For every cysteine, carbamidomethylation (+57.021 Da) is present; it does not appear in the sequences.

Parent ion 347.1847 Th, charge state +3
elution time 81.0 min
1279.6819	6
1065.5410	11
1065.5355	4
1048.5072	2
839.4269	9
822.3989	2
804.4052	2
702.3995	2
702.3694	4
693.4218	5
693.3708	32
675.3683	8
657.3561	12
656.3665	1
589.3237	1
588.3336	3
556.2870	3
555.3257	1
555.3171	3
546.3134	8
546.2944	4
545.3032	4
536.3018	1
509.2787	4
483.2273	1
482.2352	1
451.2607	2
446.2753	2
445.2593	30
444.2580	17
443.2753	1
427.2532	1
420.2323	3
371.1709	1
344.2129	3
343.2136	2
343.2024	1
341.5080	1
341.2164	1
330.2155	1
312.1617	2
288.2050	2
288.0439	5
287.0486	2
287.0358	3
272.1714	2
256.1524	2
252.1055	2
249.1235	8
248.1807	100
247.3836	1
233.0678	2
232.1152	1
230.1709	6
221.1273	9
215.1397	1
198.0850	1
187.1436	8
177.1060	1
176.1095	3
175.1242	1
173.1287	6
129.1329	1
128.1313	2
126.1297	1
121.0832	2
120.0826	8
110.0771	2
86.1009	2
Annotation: 288.2050 y(2) +IR | 451.2607 y(3) +Y | 588.3336 y(4) +H | 702.3694 y(5) +N | 839.4269 y(6) +H | 822.3989 y(6)-NH3 | 173.1287 a(2) | 341.5080 parent-NH3^3
Top hit: SIHNHYIR [85%]
Molecular formula: C46H70N16O12
Precursor error: -3.5 ppm
Explained intensity: 7%
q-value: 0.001

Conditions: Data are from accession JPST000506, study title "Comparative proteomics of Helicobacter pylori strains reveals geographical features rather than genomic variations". Experimental condition: organism: Helicobacter pylori. The proteins were cleaved with trypsin.